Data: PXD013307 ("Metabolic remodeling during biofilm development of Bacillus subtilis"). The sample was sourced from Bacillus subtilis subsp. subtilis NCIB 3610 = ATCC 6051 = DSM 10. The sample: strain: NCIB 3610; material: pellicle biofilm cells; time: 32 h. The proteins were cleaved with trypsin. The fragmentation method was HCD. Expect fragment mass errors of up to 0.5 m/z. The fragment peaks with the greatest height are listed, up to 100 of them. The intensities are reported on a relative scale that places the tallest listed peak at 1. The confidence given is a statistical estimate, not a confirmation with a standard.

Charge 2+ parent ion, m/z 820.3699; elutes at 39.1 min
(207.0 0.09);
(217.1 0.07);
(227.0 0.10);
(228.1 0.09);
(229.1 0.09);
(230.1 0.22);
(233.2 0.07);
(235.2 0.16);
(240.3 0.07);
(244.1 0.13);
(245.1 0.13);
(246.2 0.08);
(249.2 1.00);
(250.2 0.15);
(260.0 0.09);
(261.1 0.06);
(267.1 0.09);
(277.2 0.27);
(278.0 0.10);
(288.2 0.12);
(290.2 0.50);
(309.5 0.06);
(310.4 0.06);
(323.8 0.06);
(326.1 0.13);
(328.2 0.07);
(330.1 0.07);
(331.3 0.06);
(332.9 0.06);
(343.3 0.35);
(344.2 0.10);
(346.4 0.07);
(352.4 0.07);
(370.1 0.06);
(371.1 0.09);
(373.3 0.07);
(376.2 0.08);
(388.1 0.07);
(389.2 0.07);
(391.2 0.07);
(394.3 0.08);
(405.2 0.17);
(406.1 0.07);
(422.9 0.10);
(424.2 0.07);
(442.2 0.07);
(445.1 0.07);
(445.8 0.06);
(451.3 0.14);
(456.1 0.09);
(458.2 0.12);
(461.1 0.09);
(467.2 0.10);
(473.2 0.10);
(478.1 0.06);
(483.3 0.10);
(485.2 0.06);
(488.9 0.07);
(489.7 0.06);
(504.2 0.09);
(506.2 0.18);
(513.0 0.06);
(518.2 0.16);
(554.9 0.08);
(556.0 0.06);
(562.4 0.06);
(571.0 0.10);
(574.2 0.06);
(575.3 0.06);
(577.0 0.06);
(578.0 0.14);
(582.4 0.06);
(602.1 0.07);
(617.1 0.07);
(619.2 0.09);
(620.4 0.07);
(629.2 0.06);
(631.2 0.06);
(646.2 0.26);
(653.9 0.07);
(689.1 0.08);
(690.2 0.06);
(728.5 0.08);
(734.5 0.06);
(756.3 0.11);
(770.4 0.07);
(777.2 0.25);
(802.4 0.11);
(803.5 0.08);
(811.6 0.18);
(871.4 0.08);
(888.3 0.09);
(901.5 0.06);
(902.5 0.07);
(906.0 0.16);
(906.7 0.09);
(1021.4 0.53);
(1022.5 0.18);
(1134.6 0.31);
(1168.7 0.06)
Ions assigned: 290.2 is y2 +DR, 405.2 is y3 +D, 518.2 is y4 +I, 646.2 is y5 +Q, 777.2 is y6 +M, 1021.4 is y8 +DE, 1134.6 is y9 +L, 277.2 is b2 +YI, 391.2 is b3 +N, 506.2 is b4 +D, 619.2 is b5 +L, 734.5 is b6 +D, 388.1 is y3-NH3, 629.2 is y5-NH3, 888.3 is y7-H2O, 373.3 is b3-H2O, 602.1 is b5-NH3, 249.2 is a2, 811.6 is precursor-H2O++, 1022.5 is y8 13C
Peptide matches:
  YINDLDEMQIDDR, 0.99
Modified residues: none
Molecular formula: C68H106N18O27S
Theoretical neutral mass: 1638.7196 Da
Error: +3.5 ppm
Explained intensity: 39%
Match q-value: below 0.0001
Protein's organism: Bacillus subtilis
Precursor neutral mass: 1638.725 Da
Order taken from the database: Y1-I2, D12-R13